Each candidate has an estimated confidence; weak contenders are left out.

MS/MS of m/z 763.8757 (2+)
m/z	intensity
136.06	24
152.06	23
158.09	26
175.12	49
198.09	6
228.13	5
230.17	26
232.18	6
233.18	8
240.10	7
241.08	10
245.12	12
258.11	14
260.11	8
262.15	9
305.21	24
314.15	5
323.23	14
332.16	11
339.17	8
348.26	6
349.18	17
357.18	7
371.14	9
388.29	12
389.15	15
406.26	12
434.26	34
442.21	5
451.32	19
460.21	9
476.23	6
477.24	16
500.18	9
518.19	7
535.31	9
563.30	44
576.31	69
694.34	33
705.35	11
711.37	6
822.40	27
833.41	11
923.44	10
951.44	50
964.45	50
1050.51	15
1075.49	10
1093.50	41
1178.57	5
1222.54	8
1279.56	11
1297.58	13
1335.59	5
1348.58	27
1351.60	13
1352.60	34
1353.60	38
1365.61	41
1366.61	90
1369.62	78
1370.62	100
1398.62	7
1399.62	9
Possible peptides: {"[TMTpro]-Q[Deamidated]EMQEVQSSR": "99%"}
Molecular formula: C55[13C]7H104N16[15N]2O24S
Monoisotopic mass: 1525.7367 Da
Error: +0.1 ppm
Explained intensity: 51%
Species: Mus musculus
Fragment ions:
mz,ion
175.12,y1
262.15,y2
349.18,y3
477.24,y4
576.31,y5
705.35,y6
833.41,y7
964.45,y8
1093.50,y9
434.26,b1
563.30,b2
694.34,b3
822.40,b4
951.44,b5
1050.51,b6
1178.57,b7
158.09,y1-NH3
245.12,y2-NH3
332.16,y3-NH3
460.21,y4-NH3
1075.49,y9-H2O
406.26,a1
535.31,a2
923.44,a5
228.13,internal-VQ
240.10,internal-QE-H2O
258.11,internal-QE
260.11,internal-MQ
339.17,internal-QEV-H2O
357.18,internal-QEV
371.14,internal-EMQ-H2O
389.15,internal-EMQ
518.19,internal-EMQE
305.21,tag ion

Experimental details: The biological material was derived from Mus musculus. Experimental condition: run type: fraction series; material: leukemia cells from xenograft; health: CRLF2-rearranged Ph-like B-cell acute lymphoblastic leukemia; treatment: ruxolitinib in vivo; extract: TiO2 phosphopeptide enrichment; mixed channels: ruxolitinib 0, 3, 7, 28, 56 days in two xenograft models; fraction: 13. Digestion was done with trypsin. Measured on Q Exactive HF (HCD).